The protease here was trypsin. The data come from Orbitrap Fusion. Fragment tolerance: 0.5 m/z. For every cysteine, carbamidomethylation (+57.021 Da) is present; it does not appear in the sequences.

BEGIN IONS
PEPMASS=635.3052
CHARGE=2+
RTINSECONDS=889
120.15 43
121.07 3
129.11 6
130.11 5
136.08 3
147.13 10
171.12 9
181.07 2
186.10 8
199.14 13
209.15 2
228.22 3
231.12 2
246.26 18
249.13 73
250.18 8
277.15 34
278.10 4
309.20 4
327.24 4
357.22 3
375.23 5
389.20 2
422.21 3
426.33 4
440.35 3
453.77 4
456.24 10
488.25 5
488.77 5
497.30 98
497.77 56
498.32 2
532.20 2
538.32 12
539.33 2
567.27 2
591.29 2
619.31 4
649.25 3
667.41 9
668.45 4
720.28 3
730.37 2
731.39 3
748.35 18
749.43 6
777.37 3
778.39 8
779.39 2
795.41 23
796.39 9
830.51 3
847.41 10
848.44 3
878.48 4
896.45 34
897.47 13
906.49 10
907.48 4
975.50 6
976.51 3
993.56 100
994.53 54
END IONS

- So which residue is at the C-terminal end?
  K = lysine.

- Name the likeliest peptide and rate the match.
  1. FEPTQEYEVK, near certain, 99%

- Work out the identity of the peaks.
  993.56 y8, 497.30 y8++, 249.13 a2, 994.53 y8 isotope, 277.15 b2, 896.45 y7, 795.41 y6, 246.26 y2, 897.47 y7 isotope, 538.32 y4, 147.13 y1, 667.41 y5, 796.39 y6 isotope, 778.39 y6-NH3, 975.50 y8-H2O, 129.11 y1-H2O, 375.23 y3, 668.45 y5 isotope, 228.22 y2-H2O, 357.22 y3-H2O, 777.37 y6-H2O, 649.25 y5-H2O, 136.08 Y immonium, 539.33 y4 isotope, 779.39 y6-NH3 isotope

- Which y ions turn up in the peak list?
  y1, y2, y3, y4, y5, y6, y7 and y8.

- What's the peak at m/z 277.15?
  At m/z 277.15 the ion is b2, which denotes the first 2 residues (FE), charge 1+.